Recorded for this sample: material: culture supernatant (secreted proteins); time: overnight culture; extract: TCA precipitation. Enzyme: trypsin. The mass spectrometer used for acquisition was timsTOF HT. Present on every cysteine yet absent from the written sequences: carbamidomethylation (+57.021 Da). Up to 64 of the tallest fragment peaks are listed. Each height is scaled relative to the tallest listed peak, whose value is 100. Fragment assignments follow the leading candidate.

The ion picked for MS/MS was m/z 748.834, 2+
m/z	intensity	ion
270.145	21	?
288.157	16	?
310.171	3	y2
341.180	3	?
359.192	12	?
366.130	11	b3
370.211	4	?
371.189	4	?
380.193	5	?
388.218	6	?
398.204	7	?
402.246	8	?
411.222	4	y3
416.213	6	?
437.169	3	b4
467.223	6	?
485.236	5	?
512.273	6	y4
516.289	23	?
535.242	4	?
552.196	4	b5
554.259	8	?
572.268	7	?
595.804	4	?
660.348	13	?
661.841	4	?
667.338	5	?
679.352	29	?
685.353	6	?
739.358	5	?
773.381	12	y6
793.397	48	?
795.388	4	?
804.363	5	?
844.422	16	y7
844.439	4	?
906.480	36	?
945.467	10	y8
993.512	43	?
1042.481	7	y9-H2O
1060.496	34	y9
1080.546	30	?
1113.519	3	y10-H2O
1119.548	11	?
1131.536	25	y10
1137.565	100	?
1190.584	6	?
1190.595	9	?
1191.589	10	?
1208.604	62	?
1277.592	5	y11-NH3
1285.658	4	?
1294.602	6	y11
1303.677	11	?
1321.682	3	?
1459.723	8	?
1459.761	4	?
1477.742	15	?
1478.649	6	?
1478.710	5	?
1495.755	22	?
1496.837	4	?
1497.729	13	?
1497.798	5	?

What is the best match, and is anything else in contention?
SDYADTANFTTYK
Match probability: 99%
Probably mixed in: SSLAGSSINYNINR/2 at m/z 748.38, with b3 288.157, b4 359.192, y3 402.246, b5 416.213, y4 516.289, y5 679.352, y6 793.397, y7 906.480, y8 993.512, y9 1080.546, y10 1137.565, y11 1208.604, y12 1321.682